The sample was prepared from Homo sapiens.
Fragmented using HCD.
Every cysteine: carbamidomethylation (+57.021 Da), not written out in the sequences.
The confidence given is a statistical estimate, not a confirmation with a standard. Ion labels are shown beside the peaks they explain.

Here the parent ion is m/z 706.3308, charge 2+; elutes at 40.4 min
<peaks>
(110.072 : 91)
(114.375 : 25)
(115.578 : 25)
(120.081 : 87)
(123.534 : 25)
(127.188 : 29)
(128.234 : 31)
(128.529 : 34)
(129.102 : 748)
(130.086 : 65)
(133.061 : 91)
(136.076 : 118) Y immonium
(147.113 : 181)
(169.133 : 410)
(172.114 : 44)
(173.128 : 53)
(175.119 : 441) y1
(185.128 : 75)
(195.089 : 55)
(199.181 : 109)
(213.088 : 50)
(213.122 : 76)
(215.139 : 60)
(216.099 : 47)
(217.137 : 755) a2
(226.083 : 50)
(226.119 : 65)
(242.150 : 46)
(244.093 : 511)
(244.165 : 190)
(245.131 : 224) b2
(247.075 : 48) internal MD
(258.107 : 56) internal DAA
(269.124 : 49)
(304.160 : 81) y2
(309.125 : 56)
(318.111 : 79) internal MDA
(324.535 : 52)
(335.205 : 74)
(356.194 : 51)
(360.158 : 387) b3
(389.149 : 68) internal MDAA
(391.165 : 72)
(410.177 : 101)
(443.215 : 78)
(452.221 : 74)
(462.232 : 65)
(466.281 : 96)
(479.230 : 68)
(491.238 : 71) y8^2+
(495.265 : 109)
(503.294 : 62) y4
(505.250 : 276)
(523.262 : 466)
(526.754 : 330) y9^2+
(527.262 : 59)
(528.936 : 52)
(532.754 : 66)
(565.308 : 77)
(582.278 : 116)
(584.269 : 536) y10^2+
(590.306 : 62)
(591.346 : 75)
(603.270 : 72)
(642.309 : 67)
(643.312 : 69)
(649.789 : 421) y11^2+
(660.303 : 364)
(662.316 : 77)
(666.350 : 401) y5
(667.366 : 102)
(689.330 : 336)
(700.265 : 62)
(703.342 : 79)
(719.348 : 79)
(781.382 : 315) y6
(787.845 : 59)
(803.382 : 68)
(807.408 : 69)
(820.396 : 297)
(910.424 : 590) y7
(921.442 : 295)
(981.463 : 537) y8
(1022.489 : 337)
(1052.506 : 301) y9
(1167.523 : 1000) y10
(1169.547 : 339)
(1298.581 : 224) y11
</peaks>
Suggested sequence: IMDAAEDYAKER
ID confidence: secure, 99%
Other candidates: none
Modifications: none; Chemical formula: C59H94N16O22S; Monoisotopic mass: 1410.6449 Da; Precursor mass error: +1.5 ppm; Explained intensity: 46%; Protein: Aspartate--tRNA ligase, cytoplasmic (DARS1, P14868); Protein positions: 17-28; Organism: Homo sapiens